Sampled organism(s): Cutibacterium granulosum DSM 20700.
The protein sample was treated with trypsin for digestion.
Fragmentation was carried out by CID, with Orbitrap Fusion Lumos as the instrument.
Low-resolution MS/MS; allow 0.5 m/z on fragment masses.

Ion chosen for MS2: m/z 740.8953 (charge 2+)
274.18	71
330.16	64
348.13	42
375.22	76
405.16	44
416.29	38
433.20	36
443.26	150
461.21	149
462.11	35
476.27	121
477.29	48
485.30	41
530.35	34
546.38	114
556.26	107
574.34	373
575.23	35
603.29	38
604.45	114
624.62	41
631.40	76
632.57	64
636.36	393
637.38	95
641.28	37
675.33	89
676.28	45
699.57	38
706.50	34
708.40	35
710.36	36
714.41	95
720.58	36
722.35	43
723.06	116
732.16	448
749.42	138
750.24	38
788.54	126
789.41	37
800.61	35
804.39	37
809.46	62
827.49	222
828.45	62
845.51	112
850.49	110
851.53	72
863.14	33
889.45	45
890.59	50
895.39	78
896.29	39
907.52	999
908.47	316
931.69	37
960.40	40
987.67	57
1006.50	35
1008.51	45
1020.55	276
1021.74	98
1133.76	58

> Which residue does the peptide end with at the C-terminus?
Residue: arginine (R).

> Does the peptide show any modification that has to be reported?
Yes, record carbamidomethylation on C9.

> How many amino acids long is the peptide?
13 residues in total.

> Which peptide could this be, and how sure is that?
EAFLLGTIC(+57.02)TTVR
P(correct): 99%

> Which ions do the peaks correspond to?
y2 274.18
y3 375.22
y4 476.27
y5 636.36
y6 749.42
y7 850.49
y8 907.52
y9 1020.55
y10 1133.76
b3 348.13
b4 461.21
b5 574.34
b6 631.40
b8 845.51
y8-H2O 889.45
b3-H2O 330.16
b4-H2O 443.26
b5-H2O 556.26
b7-H2O 714.41
b8-H2O 827.49
a4 433.20
a5 546.38
p-H2O++ 732.16
b4 M+1 462.11
y4 M+1 477.29
b5 M+1 575.23
y5 M+1 637.38
y6 M+1 750.24
b8-H2O M+1 828.45
y7 M+1 851.53
y8 M+1 908.47
y9 M+1 1021.74

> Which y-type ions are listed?
y2, y3, y4, y5, y6, y7, y8, y9 and y10.

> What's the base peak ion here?
m/z 907.52: y8, the last 8 residues (GTICTTVR), charge 1+.

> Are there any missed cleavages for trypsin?
Missed sites: 0.